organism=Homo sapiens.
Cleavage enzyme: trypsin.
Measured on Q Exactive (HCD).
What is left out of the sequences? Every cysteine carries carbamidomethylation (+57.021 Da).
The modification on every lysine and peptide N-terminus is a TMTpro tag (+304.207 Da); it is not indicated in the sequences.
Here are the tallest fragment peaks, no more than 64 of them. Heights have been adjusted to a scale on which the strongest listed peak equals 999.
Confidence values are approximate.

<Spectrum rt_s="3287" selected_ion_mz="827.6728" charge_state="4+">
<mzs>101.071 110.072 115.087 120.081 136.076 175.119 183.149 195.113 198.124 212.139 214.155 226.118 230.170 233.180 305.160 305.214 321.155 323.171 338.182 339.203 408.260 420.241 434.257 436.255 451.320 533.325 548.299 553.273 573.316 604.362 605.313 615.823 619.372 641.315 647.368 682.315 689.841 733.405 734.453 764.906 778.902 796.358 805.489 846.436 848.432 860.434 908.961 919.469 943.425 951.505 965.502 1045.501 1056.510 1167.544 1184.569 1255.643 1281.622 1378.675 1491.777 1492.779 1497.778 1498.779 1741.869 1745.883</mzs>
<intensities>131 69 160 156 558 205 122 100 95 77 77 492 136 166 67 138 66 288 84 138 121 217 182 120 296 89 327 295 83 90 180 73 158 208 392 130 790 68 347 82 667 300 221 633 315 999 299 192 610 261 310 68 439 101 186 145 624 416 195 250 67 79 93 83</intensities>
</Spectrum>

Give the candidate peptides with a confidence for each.
ENVPENSRPATGYPLPPQIFNESQYR
Conf.: confident

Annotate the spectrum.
{"b13++": 860.434, "y11++": 689.841, "b12++": 778.902, "y10": 1281.622, "y7": 943.425, "Y immonium": 136.076, "internal PQ": 226.118, "y8": 1056.510, "y11": 1378.675, "b3": 647.368, "b2": 548.299, "b15++": 965.502, "y6": 796.358, "b14++": 908.961, "y4": 553.273, "internal PPQ": 323.171, "y10++": 641.315, "y1": 175.119, "y9": 1184.569, "b1": 434.257, "a3": 619.372, "F immonium": 120.081, "internal PQI": 339.203, "tag ion": 305.214, "Q immonium": 101.071, "y5": 682.315, "internal LPPQ": 436.255, "y9-NH3": 1167.544, "internal PP": 195.113, "internal PQ-CO": 198.124, "y2": 338.182, "b8++": 615.823, "y2-NH3": 321.155}
Probably co-isolated: DLAEDAPWK (2+, m/z 826.96): y1 451.320, b2 533.325, b3 604.362, b4 733.405, y3 734.453, y4 805.489, b5 848.432, b6 919.469